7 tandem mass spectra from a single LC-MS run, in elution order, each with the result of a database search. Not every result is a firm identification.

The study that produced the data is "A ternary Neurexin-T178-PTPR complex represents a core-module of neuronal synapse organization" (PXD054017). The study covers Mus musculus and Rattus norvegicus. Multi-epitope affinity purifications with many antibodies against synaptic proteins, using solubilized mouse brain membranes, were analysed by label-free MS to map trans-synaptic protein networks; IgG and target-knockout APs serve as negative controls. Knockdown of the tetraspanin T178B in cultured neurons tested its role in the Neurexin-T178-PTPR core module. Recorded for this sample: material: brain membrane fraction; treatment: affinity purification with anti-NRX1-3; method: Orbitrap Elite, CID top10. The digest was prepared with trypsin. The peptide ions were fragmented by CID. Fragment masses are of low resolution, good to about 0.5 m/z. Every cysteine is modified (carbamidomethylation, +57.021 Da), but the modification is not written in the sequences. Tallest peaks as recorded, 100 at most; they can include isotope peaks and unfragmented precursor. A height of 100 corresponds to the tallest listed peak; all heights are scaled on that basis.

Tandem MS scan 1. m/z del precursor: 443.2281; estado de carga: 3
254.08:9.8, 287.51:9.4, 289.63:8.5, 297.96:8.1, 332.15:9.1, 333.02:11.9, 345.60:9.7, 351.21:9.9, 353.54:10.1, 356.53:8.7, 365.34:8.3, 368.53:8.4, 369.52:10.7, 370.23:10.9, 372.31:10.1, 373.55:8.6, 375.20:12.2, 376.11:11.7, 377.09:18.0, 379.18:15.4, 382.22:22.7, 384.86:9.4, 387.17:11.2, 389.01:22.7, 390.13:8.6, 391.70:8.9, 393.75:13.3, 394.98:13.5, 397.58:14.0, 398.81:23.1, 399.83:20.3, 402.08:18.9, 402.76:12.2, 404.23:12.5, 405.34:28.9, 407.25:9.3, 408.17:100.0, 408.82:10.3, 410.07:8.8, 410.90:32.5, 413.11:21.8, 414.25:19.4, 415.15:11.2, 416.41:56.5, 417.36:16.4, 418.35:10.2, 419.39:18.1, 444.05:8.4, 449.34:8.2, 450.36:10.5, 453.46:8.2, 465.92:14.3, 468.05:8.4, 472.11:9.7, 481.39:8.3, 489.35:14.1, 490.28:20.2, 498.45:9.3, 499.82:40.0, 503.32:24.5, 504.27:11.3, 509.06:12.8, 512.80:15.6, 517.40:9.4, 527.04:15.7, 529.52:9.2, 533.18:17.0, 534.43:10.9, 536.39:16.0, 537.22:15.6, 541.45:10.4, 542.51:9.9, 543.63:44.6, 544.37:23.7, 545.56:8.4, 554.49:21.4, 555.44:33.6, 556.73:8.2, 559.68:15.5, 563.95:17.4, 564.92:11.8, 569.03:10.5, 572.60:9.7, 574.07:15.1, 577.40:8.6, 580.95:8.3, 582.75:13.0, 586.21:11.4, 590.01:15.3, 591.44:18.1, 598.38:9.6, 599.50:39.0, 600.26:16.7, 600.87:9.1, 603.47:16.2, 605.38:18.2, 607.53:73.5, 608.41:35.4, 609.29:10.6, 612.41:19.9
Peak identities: no ion series assigned
Ranking: no reliable match

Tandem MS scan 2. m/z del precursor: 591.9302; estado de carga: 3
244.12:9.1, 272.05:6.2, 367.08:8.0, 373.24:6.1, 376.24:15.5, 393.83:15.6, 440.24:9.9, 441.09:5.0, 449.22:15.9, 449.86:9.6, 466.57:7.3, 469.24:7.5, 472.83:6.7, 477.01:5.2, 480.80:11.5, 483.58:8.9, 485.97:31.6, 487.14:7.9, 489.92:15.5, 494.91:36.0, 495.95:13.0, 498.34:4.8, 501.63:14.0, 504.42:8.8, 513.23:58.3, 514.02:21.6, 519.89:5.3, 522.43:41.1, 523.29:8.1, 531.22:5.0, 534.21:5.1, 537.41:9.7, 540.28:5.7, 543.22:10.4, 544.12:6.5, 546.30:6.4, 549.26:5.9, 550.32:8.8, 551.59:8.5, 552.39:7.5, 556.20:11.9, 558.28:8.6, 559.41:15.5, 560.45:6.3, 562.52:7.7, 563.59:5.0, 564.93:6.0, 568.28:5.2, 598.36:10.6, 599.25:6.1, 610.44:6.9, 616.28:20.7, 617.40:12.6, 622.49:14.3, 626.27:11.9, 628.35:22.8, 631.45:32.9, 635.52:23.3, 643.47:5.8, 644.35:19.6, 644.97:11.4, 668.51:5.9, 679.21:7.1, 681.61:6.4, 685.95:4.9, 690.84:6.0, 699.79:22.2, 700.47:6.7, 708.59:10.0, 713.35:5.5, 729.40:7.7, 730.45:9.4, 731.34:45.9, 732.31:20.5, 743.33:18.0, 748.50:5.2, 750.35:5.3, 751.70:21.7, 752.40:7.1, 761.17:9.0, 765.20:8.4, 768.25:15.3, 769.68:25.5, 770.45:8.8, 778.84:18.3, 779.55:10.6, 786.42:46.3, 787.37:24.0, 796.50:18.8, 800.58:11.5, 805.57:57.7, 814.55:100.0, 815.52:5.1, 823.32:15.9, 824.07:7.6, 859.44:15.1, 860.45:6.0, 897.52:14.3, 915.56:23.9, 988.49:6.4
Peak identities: 244.12: a2 or b4(2+), 272.05: b2, 376.24: y4, 393.83: y8(2+), 469.24: b4-H2O, 485.97: b8-H2O(2+), 494.91: b8(2+), 513.23: y5, 522.43: y10(2+), 616.28: b5, 628.35: y6, 631.45: b11(2+), 644.35: y12(2+), 699.79: b12(2+), 708.59: y13(2+), 713.35: b6-H2O, 729.40: y7, 731.34: b6, 732.31: b6 13C, 743.33: b13(2+), 778.84: b14(2+), 786.42: y8, 787.37: y8 13C, 805.57: b15-H2O(2+), 814.55: b15(2+), 859.44: b7, 860.45: b7 13C, 915.56: y9, 988.49: b8
Ranking: {"[-17.0265]-QCSKEDKEGTDHSAAK": "99%"}

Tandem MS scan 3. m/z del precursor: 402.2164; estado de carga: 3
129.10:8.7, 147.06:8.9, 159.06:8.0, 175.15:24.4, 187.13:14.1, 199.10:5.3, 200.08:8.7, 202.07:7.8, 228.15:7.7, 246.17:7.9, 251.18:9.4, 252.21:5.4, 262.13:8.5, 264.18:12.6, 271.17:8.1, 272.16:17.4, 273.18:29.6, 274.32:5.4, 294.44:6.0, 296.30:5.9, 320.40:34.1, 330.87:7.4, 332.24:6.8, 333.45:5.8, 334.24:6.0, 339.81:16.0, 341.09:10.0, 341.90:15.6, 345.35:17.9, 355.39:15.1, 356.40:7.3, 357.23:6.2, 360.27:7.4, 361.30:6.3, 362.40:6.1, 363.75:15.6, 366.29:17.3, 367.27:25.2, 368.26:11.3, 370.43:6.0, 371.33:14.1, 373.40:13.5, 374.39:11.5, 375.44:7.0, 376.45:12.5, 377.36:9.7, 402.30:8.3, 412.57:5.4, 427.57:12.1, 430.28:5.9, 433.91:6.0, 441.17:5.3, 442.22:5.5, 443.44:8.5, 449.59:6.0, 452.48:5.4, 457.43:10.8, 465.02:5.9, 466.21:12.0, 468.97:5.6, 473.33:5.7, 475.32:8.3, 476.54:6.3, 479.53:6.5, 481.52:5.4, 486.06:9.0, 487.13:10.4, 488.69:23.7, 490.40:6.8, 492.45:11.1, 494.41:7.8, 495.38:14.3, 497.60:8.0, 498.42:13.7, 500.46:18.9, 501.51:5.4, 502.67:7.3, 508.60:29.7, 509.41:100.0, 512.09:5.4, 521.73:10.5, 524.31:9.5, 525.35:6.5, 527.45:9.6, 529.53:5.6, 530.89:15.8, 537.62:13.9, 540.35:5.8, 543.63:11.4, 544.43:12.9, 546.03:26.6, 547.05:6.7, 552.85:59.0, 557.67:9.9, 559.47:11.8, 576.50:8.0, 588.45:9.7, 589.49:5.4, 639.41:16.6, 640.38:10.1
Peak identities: 175.15: y1, 246.17: a3, 264.18: y5(2+), 339.81: b6(2+), 373.40: y3 or y10(3+), 430.28: y4, 466.21: b9(2+) or y8(2+), 527.45: y5, 530.89: y9(2+), 559.47: y10(2+)
Ranking: {"SGEEKFPGVVR": "70%", "anything else": "30%"}

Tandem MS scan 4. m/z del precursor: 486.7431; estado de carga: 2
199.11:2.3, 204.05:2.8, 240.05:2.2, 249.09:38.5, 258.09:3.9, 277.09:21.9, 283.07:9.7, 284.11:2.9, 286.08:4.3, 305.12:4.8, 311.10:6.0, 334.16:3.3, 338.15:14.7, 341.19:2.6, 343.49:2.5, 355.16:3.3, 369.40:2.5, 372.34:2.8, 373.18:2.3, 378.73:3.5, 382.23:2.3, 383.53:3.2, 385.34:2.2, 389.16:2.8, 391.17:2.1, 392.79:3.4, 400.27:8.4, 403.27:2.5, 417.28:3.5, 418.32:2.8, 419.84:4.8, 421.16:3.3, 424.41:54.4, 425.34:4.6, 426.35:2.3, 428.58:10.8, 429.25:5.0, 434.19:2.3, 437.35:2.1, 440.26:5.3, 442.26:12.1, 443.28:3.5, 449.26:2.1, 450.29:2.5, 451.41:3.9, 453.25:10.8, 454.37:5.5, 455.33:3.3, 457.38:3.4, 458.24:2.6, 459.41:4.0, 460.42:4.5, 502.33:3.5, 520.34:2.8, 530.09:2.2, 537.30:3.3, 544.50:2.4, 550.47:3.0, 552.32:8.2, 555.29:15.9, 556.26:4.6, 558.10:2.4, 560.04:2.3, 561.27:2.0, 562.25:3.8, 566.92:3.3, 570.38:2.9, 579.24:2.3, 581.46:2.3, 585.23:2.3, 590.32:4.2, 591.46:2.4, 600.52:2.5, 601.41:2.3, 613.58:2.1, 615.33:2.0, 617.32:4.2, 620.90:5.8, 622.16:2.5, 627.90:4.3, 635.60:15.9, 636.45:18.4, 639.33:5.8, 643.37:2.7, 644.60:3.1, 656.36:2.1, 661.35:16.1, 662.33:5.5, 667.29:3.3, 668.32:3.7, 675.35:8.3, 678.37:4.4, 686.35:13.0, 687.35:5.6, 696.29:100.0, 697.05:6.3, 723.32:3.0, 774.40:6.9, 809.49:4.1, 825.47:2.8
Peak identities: 249.09: a2, 277.09: b2, 334.16: b3, 338.15: y2, 421.16: b4, 453.25: y3, 520.34: b5, 552.32: y4, 617.32: b6-H2O, 639.33: y5, 678.37: y6-H2O, 696.29: y6, 809.49: y7
Ranking: {"YLGSVDYR": "90%"}

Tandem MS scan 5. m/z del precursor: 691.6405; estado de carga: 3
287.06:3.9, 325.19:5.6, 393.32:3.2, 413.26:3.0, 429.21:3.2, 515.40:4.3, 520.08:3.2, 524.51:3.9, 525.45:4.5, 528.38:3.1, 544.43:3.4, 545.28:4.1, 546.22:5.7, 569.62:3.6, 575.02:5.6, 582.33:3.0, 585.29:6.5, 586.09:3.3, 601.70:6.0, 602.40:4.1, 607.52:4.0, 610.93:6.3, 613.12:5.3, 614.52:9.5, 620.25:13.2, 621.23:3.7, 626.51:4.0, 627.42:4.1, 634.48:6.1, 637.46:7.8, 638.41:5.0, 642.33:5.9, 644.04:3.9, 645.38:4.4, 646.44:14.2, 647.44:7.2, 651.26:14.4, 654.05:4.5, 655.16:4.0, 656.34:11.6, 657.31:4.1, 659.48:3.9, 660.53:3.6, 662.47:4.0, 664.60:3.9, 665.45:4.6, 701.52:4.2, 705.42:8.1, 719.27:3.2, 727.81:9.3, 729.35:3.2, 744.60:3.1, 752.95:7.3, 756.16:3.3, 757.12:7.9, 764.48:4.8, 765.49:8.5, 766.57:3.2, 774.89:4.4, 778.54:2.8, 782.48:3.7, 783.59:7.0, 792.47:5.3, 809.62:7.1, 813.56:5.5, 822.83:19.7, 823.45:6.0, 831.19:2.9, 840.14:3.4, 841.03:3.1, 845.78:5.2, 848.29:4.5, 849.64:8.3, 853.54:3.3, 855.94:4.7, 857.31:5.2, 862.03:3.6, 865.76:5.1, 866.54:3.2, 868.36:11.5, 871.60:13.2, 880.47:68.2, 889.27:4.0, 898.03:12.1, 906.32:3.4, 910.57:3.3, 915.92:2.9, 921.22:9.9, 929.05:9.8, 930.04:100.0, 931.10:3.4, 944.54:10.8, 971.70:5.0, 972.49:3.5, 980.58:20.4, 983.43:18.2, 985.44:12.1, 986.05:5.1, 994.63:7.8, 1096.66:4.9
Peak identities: no ion series assigned
Ranking: no peptide assigned

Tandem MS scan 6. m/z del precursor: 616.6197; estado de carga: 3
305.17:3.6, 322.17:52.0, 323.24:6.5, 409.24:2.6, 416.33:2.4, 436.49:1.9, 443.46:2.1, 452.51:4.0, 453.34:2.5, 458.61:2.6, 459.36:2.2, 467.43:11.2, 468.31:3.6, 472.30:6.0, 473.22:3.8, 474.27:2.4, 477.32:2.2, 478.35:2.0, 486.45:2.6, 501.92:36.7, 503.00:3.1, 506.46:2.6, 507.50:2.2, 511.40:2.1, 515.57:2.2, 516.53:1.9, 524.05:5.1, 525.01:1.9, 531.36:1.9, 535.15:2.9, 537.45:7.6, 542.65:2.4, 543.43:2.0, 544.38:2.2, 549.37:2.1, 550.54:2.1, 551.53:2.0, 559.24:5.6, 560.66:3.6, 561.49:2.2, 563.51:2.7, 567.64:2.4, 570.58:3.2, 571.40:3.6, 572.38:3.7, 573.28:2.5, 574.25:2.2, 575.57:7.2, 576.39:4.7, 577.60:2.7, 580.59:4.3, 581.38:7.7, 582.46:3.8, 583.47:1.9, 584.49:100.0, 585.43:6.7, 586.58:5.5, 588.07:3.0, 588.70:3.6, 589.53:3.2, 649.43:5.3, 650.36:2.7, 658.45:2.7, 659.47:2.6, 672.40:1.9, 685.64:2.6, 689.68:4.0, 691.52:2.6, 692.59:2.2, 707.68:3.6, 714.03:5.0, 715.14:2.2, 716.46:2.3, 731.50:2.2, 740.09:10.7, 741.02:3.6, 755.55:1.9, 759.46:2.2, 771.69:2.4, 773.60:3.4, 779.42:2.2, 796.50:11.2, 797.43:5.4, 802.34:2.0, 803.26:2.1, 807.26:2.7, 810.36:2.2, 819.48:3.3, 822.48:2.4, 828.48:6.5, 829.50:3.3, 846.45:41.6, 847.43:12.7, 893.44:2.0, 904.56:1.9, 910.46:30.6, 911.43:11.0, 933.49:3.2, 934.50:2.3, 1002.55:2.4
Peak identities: no ion series assigned
Ranking: not identified

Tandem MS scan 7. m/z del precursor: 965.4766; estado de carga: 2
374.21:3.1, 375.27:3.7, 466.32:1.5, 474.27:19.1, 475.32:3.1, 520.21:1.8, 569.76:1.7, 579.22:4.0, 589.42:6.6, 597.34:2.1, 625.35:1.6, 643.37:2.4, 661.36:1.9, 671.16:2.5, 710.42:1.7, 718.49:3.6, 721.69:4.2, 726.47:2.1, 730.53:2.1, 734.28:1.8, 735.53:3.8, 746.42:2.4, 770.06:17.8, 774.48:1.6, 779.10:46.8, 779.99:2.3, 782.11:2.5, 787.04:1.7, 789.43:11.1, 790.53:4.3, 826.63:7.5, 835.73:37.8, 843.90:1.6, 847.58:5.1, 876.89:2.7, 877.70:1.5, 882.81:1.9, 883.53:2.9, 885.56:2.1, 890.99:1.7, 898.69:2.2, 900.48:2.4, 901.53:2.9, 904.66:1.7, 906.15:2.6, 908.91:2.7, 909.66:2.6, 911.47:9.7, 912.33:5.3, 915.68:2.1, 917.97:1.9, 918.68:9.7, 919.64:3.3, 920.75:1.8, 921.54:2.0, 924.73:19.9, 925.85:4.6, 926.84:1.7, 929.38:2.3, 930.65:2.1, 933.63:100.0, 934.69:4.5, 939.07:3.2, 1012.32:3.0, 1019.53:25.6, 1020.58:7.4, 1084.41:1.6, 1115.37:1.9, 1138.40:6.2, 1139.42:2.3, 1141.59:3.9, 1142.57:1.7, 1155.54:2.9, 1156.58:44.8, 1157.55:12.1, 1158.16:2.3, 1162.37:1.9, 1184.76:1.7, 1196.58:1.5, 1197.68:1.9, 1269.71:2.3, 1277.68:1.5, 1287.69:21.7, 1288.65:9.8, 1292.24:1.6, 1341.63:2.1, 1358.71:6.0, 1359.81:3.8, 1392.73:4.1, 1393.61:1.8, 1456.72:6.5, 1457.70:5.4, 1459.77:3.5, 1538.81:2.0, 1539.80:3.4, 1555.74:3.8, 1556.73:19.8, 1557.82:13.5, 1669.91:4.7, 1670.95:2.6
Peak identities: 374.21: b3, 375.27: y3, 474.27: y4, 475.32: y4 13C, 589.42: y5, 643.37: b6, 718.49: y6, 730.53: y13(2+), 746.42: a7, 770.06: y14-H2O(2+), 779.10: y14(2+), 789.43: y7, 790.53: y7 13C, 835.73: y15(2+), 900.48: y8-H2O, 901.53: y8-NH3, 908.91: y16(2+), 911.47: b8, 912.33: b8 13C, 918.68: y8, 919.64: y8 13C, 1019.53: y9, 1020.58: y9 13C, 1141.59: b10, 1142.57: b10 13C, 1156.58: y10, 1157.55: y10 13C, 1269.71: y11-H2O, 1287.69: y11, 1288.65: y11 13C, 1358.71: y12, 1359.81: y12 13C, 1456.72: b13, 1457.70: b13 13C, 1459.77: y13, 1538.81: y14-H2O, 1539.80: y14-NH3, 1555.74: b14, 1556.73: y14, 1557.82: y14 13C, 1669.91: y15, 1670.95: y15 13C
Ranking: {"IM[+15.9949]LPTAMHTEAEDVSLR": "99%"}